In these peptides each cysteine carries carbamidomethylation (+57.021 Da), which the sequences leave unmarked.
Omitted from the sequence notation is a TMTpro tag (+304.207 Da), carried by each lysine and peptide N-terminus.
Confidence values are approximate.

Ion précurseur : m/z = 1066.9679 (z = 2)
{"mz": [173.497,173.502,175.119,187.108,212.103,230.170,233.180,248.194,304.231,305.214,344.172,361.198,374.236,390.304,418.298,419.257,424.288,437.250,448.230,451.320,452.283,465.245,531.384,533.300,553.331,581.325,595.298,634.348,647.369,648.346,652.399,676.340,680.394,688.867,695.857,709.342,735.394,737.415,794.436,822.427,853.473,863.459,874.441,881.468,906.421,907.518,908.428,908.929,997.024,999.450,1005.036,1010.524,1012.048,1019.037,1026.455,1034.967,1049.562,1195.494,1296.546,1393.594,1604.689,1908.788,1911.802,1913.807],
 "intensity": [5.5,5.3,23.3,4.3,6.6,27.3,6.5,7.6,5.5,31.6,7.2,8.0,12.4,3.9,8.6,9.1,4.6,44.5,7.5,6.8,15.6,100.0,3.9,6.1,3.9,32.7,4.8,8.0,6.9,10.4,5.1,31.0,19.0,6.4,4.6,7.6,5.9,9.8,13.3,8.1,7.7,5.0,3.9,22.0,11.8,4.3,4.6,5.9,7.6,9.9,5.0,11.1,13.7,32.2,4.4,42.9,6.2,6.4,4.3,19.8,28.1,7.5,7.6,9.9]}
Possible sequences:
* CPNPTCENM[Oxidation]NFSWR [99%]
Molecular formula: C83[13C]7H134N24[15N]2O28S3 | Error: +0.7 ppm | Cleavages seen: 8 of 13 | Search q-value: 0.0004 | Precursor neutral mass: 2131.921 Da | Order taken from the database: P2-N3, P4-T5, C6-M9
Assigned peaks: 175.119: y_1, 305.214: tag ion, 344.172: y_2-NH3, 361.198: y_2, 437.250: a_1, 448.230: y_3, 465.245: b_1, 595.298: y_4, 648.346: a_3, 676.340: b_3, 709.342: y_5, 874.441: b_5, 906.421: y_7-CH4SO, 1034.967: prec-CH4SO^2, 1195.494: y_9-CH4SO, 1296.546: y_10-CH4SO, 1393.594: y_11-CH4SO, 1604.689: y_13-CH4SO

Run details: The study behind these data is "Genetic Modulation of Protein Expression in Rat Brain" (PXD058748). organism=Rattus norvegicus. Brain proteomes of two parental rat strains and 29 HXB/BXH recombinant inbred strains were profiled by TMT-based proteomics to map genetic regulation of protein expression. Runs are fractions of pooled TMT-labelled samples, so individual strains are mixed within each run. The sample: material: whole brain. The proteins were cleaved with trypsin. Measured on Orbitrap Fusion (HCD).